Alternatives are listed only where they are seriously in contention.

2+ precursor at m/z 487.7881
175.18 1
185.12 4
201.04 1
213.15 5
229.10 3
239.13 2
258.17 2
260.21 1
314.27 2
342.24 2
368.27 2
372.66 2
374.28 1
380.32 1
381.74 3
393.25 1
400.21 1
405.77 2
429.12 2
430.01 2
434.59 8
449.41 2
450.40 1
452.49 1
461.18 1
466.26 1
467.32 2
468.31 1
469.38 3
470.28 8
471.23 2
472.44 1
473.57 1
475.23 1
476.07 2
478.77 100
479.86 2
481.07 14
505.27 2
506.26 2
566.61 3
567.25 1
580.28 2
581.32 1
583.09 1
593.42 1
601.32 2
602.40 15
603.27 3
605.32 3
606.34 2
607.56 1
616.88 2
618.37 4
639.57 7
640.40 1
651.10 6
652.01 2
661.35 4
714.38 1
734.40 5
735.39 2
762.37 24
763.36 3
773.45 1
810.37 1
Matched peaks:
prec-H2O^2: 478.77
y7: 762.37
b5: 470.28
b2: 213.15
a2: 185.12
y6: 661.35
y7 M+1: 763.36
y7^2: 381.74
b3: 314.27
b5 M+1: 471.23
Call: VLTGVMLNK
How sure: 99%
Not ruled out: none
Calculated monoisotopic mass: 973.5630 Da | Error: -1.4 ppm | Cleavages seen: 3 of 8 | Precursor neutral mass: 973.562 Da

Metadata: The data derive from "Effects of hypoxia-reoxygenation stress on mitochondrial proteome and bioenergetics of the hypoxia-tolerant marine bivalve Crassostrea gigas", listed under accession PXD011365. The specimen is from Magallana gigas. Experimental condition: material: gill mitochondria; extract: phosphoprotein-enriched mitochondrial proteins. The proteins were cleaved with trypsin. Fragments were measured at unit resolution, so match them within 0.5 m/z.